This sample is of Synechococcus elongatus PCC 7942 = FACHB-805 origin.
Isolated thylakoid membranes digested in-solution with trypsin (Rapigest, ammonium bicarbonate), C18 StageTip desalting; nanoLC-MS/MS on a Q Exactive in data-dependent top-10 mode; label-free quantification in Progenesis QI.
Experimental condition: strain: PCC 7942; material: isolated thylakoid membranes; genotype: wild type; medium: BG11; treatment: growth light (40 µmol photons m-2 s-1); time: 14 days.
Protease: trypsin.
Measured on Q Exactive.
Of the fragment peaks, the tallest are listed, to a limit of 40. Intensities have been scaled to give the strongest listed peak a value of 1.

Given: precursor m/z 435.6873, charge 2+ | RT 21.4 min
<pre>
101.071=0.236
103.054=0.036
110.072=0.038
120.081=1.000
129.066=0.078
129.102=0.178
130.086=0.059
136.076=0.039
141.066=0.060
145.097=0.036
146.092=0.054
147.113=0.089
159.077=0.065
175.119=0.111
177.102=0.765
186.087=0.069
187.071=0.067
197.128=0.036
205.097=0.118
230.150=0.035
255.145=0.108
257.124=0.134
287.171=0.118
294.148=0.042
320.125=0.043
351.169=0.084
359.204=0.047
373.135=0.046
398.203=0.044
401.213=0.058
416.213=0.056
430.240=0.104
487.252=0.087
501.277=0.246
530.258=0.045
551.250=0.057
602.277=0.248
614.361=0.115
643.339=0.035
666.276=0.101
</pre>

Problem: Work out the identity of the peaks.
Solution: {"y1": 147.113, "y2": 294.148, "y3": 351.169, "y5": 551.250, "y6": 666.276, "b2": 205.097, "b3": 320.125, "y1-H2O": 129.102, "y1-NH3": 130.086, "y2-CH4SO": 230.150, "y3-CH4SO": 287.171, "y4-CH4SO": 416.213, "y5-CH4SO": 487.252, "y6-CH4SO": 602.277, "a2": 177.102, "internal-DA-CO": 159.077, "internal-DA": 187.071, "internal-DAEG": 373.135, "imm F": 120.081}

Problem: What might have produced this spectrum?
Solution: GFDAEGM(+15.99)K
Certainty: 0.99
Other contenders: none
Likely also present: AGQIAASPR (2+, m/z 435.74): b2 129.066, y1 175.119, b3 257.124, y3 359.204, y4 430.240, y5 501.277, y6 614.361